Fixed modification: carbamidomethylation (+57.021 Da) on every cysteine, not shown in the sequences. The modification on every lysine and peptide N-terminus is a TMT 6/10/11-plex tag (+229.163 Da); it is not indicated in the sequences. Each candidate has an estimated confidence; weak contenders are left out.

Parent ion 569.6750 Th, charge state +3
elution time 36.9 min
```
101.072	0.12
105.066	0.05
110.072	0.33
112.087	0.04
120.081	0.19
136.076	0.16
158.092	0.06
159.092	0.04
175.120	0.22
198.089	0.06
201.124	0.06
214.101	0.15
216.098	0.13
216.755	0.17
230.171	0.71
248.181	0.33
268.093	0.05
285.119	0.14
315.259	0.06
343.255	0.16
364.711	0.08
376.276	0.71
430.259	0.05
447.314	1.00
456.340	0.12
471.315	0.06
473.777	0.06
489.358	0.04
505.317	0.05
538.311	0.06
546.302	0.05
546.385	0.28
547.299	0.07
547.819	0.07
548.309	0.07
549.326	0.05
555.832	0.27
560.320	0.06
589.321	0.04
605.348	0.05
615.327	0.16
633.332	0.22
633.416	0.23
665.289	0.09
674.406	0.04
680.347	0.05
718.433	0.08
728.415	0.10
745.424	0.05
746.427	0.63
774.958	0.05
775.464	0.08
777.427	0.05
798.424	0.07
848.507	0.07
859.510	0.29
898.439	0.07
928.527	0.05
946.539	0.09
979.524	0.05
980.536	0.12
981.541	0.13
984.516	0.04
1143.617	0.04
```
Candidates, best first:
1. NTTSLLSQSVAK - 99%
Mods: only the fixed ones
Calculated monoisotopic mass: 1705.9980 Da
Explained intensity: 52%
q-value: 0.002
Neutral mass: 1706.003 Da
Specificity: one end was not made by the enzyme
Residues whose order the peaks leave open: N1-T3, S4-L5
Peak labels:
```
101.072	0.12 [imm Q]
105.066	0.05 [?]
110.072	0.33 [?]
112.087	0.04 [?]
120.081	0.19 [?]
136.076	0.16 [?]
158.092	0.06 [?]
159.092	0.04 [?]
175.120	0.22 [?]
198.089	0.06 [int(SQ-H2O)]
201.124	0.06 [int(SL)]
214.101	0.15 [?]
216.098	0.13 [int(SQ)]
216.755	0.17 [?]
230.171	0.71 [whole tag]
248.181	0.33 [?]
268.093	0.05 [?]
285.119	0.14 [?]
315.259	0.06 [?]
343.255	0.16 [?]
364.711	0.08 [?]
376.276	0.71 [y(1)]
430.259	0.05 [?]
447.314	1.00 [y(2)]
456.340	0.12 [?]
471.315	0.06 [?]
473.777	0.06 [?]
489.358	0.04 [?]
505.317	0.05 [?]
538.311	0.06 [?]
546.302	0.05 [b(3)]
546.385	0.28 [y(3)]
547.299	0.07 [?]
547.819	0.07 [?]
548.309	0.07 [?]
549.326	0.05 [?]
555.832	0.27 [?]
560.320	0.06 [?]
589.321	0.04 [?]
605.348	0.05 [?]
615.327	0.16 [b(4)-H2O]
633.332	0.22 [?]
633.416	0.23 [y(4)]
665.289	0.09 [?]
674.406	0.04 [?]
680.347	0.05 [?]
718.433	0.08 [a(5)]
728.415	0.10 [b(5)-H2O]
745.424	0.05 [?]
746.427	0.63 [b(5)]
774.958	0.05 [?]
775.464	0.08 [?]
777.427	0.05 [?]
798.424	0.07 [?]
848.507	0.07 [y(6)]
859.510	0.29 [b(6)]
898.439	0.07 [?]
928.527	0.05 [b(7)-H2O]
946.539	0.09 [b(7)]
979.524	0.05 [?]
980.536	0.12 [?]
981.541	0.13 [?]
984.516	0.04 [?]
1143.617	0.04 [b(9)-H2O]
```

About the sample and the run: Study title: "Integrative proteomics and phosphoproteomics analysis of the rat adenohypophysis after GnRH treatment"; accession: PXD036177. Sample source (organism): Rattus norvegicus. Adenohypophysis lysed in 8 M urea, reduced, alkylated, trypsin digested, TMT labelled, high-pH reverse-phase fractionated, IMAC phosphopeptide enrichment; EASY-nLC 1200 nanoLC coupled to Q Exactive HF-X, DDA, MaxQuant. The sample: material: adenohypophysis; multiplexed conditions: negative control and GnRH (gonadorelin) treated. Digest: trypsin. Note that fragmentation was by HCD.